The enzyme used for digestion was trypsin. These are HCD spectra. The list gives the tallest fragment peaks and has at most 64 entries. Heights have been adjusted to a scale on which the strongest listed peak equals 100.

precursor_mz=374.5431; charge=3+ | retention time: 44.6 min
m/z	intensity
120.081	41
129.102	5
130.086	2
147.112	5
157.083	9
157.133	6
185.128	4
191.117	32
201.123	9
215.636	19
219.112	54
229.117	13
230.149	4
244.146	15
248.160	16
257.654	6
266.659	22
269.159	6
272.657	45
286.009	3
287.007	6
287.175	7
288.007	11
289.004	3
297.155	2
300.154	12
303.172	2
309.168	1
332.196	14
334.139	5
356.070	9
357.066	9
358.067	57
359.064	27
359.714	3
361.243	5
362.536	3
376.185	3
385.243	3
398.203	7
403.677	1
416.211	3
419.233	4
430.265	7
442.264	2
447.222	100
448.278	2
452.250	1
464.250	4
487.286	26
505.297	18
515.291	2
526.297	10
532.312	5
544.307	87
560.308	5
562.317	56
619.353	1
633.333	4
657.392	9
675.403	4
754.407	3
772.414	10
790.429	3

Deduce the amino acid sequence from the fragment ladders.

Converting the precursor at m/z 374.5431 (3+) to neutral mass gives 1120.607 Da.

y series, read from the C-terminus, beginning at water plus a proton (19.018):
y1 147.112: +128.094 = K
y2 248.160: +101.048 = T
y3 361.243: +113.083 = L/I
y4 448.278: +87.035 = S
y5 505.297: +57.019 = G
y6 562.317: +57.020 = G
y7 675.403: +113.086 = L/I
y8 790.429: +115.026 = D
From the final y ion to the full peptide (MH+): 331.19 = a gap (residues unknown)

b series, reading in from the N-terminus, initial value a proton (1.007):
b2 219.112: +218.105 = tentatively A + F, order unknown
b3 332.196: +113.084 = L/I
b4 447.222: +115.026 = D
b5 560.308: +113.086 = L/I

Reading, N- to C-terminus: [gap 218.105]LDLGGSLTK (unresolved stretches are given as masses). L = Leu or Ile.

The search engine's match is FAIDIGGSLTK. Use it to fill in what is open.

218.105 Da is FA, whose residues add up to 218.106.
Its calculated mass is 1120.613 Da, and the precursor gives 1120.607.

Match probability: 0.99
Peak identities:
* 447.22 = b4
* 544.31 = y6-H2O
* 562.32 = y6
* 219.11 = b2
* 272.66 = y6-H2O²⁺
* 120.08 = imm. F
* 191.12 = a2
* 487.29 = y5-H2O
* 215.64 = y4-H2O²⁺
* 505.30 = y5
* 248.16 = y2
* 244.15 = y5-H2O²⁺
* 332.20 = b3
* 229.12 = int. ID
* 300.15 = int. AID
* 772.41 = y8-H2O
* 201.12 = int. SL
* 657.39 = y7-H2O
* 430.27 = y4-H2O
* 157.13 = int. AI-CO
* 147.11 = y1
* 532.31 = a5
* 560.31 = b5
* 361.24 = y3
* 129.10 = y1-H2O
* 675.40 = y7
* 185.13 = int. AI
* 230.15 = y2-H2O
* 790.43 = y8
* 448.28 = y4
* 130.09 = y1-NH3